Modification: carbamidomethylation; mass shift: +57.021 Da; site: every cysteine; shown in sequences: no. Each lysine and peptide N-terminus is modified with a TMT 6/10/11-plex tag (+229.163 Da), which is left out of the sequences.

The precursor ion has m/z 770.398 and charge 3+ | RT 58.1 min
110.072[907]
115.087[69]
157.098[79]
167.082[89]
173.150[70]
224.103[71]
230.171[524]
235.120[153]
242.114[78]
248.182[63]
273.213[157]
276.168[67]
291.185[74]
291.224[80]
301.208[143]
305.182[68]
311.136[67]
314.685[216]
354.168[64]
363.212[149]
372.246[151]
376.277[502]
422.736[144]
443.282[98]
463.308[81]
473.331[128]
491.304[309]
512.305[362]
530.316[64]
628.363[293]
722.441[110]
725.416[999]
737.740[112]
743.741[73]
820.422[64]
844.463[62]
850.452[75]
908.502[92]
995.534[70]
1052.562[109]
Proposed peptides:
- AAAS(+79.97)PLGESGPSIHPHDK (confidence 99%)
Molecular formula: C92[13C]8H160N25[15N]2O33P
Calculated monoisotopic mass: 2308.1619 Da
Matched intensity: 84%
Cleavages seen: 9 of 17
Measured neutral mass: 2308.172 Da
Peak annotations: 376.277 = y1, 491.304 = y2, 628.363 = y3, 314.685 = y3^2+, 725.416 = y4, 363.212 = y4^2+, 850.452 = y14^2+, 301.208 = b1, 372.246 = b2, 443.282 = b3, 820.422 = b6, 844.463 = y5-18, 422.736 = y5-18^2+, 512.305 = b4-98, 722.441 = b6-98, 908.502 = b8-98, 995.534 = b9-98, 1052.562 = b10-98, 273.213 = a1, 737.740 = parent-98^3+, 224.103 = int(SGP-18), 235.120 = int(HP), 242.114 = int(SGP), 110.072 = imm H, 230.171 = tag ion

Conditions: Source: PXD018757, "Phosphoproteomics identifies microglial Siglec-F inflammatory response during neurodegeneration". The sample was prepared from Mus musculus. Phosphoproteomics of mouse models of neurodegeneration (CK-p25, 5XFAD, Tau P301S) in hippocampus and cortex, compared with wild-type or control mice. TMT-multiplexed peptides were enriched for phosphotyrosine, MAPK/CDK substrate motifs or global phosphopeptides. Sample conditions: method: TMT labelled, phosphopeptide enrichment, LC-MS/MS. Protease used: trypsin. Fragmentation | HCD.